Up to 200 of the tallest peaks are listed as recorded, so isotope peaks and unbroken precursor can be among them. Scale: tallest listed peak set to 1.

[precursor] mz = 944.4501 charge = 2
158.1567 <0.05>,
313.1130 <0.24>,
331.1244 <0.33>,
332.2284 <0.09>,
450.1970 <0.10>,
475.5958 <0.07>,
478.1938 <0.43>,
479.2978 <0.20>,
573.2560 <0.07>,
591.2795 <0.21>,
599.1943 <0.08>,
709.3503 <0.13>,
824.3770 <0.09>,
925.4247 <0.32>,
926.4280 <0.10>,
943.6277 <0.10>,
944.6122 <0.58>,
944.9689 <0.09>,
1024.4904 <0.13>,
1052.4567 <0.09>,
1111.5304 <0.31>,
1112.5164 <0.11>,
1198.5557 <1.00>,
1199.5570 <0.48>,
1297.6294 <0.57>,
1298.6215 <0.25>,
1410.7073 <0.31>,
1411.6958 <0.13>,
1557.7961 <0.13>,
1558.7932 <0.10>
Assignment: DSQFLVSSVTDDDFGKK
Probability: 0.99
Calculated monoisotopic mass: 1886.8898 Da
Precursor mass error: -2.2 ppm
Share of listed intensity explained: 77%
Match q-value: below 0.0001
Protein match: NF-X1-type zinc finger protein NFXL1 (NFXL1, Q6ZNB6)
Protein's organism: Homo sapiens
Neutral mass: 1886.886 Da
Peak identities: 313.1130 = b3-H2O, 331.1244 = b3, 332.2284 = y3, 450.1970 = a4, 478.1938 = b4, 479.2978 = y4, 591.2795 = b5, 709.3503 = y6, 824.3770 = y7, 925.4247 = y8, 926.4280 = y8 13C, 1024.4904 = y9, 1111.5304 = y10, 1198.5557 = y11, 1199.5570 = y11 13C, 1297.6294 = y12, 1298.6215 = y12 13C, 1410.7073 = y13

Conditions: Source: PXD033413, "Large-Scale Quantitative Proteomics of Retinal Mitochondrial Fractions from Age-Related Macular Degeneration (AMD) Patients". Species sampled: Homo sapiens. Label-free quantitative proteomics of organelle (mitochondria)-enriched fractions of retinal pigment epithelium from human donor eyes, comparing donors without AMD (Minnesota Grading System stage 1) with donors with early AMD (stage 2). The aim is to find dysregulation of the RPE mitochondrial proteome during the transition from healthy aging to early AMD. The proteins had been digested by trypsin. Note that the instrument was Orbitrap Fusion Lumos.